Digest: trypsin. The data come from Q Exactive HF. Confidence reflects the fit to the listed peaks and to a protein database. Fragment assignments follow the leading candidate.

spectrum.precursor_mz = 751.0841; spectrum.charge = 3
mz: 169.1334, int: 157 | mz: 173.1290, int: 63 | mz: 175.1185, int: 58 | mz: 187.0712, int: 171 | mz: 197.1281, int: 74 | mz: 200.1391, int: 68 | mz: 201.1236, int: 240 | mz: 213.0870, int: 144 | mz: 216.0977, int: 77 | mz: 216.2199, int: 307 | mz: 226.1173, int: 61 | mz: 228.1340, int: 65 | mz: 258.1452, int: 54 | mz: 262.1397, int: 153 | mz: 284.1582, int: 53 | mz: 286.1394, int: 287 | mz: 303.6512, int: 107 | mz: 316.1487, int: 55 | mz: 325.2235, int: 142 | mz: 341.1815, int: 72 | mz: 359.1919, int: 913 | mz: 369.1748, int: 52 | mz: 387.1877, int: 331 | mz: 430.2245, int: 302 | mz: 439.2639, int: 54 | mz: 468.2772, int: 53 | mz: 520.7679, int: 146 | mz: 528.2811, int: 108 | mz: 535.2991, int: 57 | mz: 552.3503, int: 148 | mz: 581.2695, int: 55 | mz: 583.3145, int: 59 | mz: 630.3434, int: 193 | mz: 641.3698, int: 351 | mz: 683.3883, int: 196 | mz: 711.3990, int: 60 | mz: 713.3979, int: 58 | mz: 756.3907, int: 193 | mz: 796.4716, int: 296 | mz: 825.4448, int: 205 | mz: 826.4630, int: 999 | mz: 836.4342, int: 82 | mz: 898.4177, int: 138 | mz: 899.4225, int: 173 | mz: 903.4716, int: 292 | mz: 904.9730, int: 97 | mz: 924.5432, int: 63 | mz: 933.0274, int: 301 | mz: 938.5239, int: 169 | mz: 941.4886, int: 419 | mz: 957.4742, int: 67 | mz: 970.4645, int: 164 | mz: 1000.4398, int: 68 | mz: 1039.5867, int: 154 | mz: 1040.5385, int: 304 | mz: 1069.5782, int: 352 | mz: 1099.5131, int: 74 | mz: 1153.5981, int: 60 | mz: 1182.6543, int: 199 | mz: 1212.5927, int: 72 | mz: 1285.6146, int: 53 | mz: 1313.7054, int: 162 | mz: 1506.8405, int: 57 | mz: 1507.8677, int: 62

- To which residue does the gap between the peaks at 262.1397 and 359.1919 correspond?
  Difference 97.0522, in line with proline (P) (residue mass 97.0528).

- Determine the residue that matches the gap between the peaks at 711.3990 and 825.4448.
  The spacing comes out at 114.0458. That corresponds to asparagine (N), residue mass 114.0429.

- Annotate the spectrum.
  y2 +DK (262.14), y3 +P (359.19), y4 +A (430.22), y6 +SI (630.34), y8 +PV (826.46), y9 +D (941.49), y12 +MLK (1313.71), y17++ (933.03), b2 +AD (187.07), b3 +V (286.14), b4 +T (387.19), b6 +PV (583.31), b7 +K (711.40), b8 +N (825.44), b9 +I (938.52), b10 +M (1069.58), b10++ (535.30), b11 +L (1182.65), b13++ +KD (713.40), y3-H2O (341.18), b4-H2O (369.17), a3 (258.15), PV-CO internal (169.13), VT-CO internal (173.13), PV internal (197.13), NI-CO internal (200.14), VT internal (201.12), DP internal (213.09), NI internal (228.13), PVS internal (284.16), DVT internal (316.15), PVK internal (325.22), PVKN internal (439.26), PVSIA internal (468.28), PVKNI internal (552.35), PVKNIM internal (683.39)

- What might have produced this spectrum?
  ADVTPVKNIMLKDPVSIAPDK (confidence 0.99)

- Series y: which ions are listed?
  y2, y3, y4, y6, y8, y9, y12 and y17.

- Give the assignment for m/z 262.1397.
  The annotation at m/z 262.1397 is y2, which stands for the last 2 residues (DK), charge 1+.

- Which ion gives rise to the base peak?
  m/z 826.4630 represents y8, namely the last 8 residues (PVSIAPDK), charge 1+.